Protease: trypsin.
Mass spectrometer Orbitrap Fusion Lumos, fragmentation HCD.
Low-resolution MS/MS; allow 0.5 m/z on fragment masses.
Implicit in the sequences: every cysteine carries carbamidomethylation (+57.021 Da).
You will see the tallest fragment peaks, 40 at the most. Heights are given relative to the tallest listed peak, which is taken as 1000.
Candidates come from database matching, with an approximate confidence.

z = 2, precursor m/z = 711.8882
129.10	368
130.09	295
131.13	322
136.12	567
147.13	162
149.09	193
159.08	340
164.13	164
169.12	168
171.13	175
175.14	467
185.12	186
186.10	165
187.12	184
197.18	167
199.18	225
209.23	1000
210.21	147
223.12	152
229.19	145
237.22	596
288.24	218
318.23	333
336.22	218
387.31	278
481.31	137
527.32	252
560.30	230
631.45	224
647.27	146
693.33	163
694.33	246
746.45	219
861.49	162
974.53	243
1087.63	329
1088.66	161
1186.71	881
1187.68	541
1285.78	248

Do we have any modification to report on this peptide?
No modification to report.

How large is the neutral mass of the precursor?
A neutral mass of 1421.762 Da follows from (m/z − 1.00728) × 2.

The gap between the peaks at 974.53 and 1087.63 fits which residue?
The difference is 113.10, which corresponds to leucine or isoleucine (L/I), residue mass 113.08.

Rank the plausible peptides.
* HVVILDDEDIVR (99%)

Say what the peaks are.
175.14	y(1)
387.31	y(3)
631.45	y(5)
746.45	y(6)
861.49	y(7)
974.53	y(8)
1087.63	y(9)
1186.71	y(10)
1285.78	y(11)
237.22	b(2)
336.22	b(3)
318.23	b(3)-H2O
209.23	a(2)
1088.66	y(9) M+1
1187.68	y(10) M+1

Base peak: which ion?
m/z 209.23 is assigned as a(2), that is, the first 2 residues (HV), charge 1+, minus CO.

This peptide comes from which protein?
Chaperone protein DNAJ, putative (Tb07.29K4.130, Q57VU5), residues 757 to 768.

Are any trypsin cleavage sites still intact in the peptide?
It has none.

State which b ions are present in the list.
b2 and b3.